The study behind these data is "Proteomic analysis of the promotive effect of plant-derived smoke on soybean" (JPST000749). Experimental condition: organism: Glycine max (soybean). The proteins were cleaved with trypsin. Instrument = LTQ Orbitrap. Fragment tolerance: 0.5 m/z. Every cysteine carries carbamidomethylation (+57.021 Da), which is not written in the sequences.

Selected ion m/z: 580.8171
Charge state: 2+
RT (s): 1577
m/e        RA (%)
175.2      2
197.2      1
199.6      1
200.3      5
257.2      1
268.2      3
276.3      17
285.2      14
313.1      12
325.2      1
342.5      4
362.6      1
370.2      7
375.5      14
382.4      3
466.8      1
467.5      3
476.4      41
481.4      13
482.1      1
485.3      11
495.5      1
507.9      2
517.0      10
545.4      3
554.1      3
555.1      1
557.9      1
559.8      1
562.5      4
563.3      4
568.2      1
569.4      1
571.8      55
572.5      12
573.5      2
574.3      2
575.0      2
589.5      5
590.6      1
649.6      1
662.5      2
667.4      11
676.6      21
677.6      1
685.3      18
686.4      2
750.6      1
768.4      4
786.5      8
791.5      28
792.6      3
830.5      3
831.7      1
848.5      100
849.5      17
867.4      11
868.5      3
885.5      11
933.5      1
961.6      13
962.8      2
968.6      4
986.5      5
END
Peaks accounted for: 200.3 b3; 276.3 y2; 285.2 a4; 313.1 b4; 342.5 a5; 370.2 b5; 375.5 y3; 467.5 b6-H2O; 476.4 y4; 481.4 y9++; 485.3 b6; 517.0 y10++; 545.4 y11++; 571.8 p-H2O++; 589.5 y5; 590.6 y5 M+1; 667.4 b8-H2O; 676.6 y6; 677.6 y6 M+1; 685.3 b8; 686.4 b8 M+1; 768.4 b9-H2O; 786.5 b9; 791.5 y7; 792.6 y7 M+1; 830.5 y8-H2O; 831.7 y8-H2O M+1; 848.5 y8; 849.5 y8 M+1; 867.4 b10-H2O; 868.5 b10-H2O M+1; 885.5 b10; 961.6 y9; 968.6 b11-H2O; 986.5 b11
Putative IDs:
* AGALGDSITVTR 0.99
Elemental formula: C48H85N15O18
Cleavages seen: 11 of 11
Observed mass: 1159.620 Da
Order taken from the database: none